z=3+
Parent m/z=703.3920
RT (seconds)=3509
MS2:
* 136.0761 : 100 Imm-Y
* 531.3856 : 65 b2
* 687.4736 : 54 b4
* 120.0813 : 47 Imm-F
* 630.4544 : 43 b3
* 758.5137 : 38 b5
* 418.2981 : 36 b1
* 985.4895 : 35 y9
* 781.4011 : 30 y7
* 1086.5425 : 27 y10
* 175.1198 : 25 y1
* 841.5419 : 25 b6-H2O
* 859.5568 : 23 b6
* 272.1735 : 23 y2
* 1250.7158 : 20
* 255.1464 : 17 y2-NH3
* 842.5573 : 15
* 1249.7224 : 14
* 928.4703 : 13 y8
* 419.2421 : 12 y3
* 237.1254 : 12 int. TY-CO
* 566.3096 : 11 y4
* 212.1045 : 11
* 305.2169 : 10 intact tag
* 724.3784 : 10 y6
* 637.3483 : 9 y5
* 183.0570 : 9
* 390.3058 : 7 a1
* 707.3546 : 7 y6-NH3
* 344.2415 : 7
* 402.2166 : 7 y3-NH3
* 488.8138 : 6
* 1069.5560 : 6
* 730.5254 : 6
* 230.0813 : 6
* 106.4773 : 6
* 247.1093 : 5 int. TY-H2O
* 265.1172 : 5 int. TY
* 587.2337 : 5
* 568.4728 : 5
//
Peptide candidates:
#1 (tmtpro)-LLVGATYTGFGSAFFPR - almost certain
Mods: a TMTpro tag on the N-terminus | Formula: C95[13C]7H151N21[15N]2O25 | Theoretical neutral mass: 2107.1427 Da | Precursor error: +5.4 ppm | Bonds covered: 16 of 16 | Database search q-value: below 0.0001 | Taxon: Mus musculus | Precursor neutral mass: 2107.154 Da | Order not shown by the fragments: none

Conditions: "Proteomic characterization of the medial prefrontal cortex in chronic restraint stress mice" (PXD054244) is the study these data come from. The biological source of the sample is Mus musculus. Sample conditions: material: medial prefrontal cortex. The digesting enzyme was trypsin. Data acquired on Orbitrap Fusion Lumos.